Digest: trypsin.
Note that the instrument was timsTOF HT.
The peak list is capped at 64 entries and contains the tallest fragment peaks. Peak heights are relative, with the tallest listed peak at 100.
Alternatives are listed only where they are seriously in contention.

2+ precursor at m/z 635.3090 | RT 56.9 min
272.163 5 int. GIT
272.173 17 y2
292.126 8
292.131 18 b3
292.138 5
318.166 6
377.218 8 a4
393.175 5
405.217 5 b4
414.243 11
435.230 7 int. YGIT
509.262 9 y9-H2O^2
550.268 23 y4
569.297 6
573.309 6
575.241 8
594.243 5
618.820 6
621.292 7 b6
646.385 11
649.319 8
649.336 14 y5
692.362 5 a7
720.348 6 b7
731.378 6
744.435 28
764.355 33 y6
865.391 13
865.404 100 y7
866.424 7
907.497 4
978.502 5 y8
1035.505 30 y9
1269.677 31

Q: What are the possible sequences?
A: AYGITDVYDPR (prob. 99%)

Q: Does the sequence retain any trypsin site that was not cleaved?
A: None present.

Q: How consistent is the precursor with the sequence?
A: Using the theoretical m/z of 635.3091, one obtains an error of -0.2 ppm.

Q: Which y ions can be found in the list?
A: y2, y4, y5, y6, y7, y8 and y9.